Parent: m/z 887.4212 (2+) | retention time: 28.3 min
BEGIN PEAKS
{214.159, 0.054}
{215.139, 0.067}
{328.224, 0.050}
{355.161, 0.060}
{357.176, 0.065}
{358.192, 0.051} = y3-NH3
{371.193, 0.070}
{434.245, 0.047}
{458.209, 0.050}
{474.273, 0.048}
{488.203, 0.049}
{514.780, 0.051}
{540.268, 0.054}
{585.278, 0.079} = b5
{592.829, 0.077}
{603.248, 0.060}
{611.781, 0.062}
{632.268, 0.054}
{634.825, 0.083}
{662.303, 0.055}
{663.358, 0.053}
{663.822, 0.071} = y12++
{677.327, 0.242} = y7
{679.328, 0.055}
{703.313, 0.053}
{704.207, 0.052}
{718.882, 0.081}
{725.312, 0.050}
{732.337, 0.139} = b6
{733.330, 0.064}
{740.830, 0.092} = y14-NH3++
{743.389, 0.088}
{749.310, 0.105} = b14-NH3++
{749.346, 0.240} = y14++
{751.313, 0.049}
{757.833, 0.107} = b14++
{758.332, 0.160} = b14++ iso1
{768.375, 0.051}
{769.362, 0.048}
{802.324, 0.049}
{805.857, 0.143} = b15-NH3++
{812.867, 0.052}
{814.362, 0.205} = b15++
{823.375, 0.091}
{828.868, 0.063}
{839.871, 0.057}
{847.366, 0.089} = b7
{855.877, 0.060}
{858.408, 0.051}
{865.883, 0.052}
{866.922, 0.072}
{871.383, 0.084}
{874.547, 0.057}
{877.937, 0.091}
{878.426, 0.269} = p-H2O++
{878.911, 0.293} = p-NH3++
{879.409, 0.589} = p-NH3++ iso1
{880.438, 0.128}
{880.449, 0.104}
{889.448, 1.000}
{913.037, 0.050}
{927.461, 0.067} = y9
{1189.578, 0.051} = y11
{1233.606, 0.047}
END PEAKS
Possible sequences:
1. YLGNHFDIHGGGMDLK	secure
Modified residues: none | Elemental formula: C79H116N22O23S | Error: -1.5 ppm | Matched intensity: 44% | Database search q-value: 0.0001 | From protein: Cysteine--tRNA ligase (cysS, A0ABY0LMX5) | Location: 237-252 | Observed mass: 1772.828 Da

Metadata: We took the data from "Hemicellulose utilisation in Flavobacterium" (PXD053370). The sample was obtained from Flavobacterium sp. F52. Digest: trypsin. What were the spectra measured on? Orbitrap Fusion.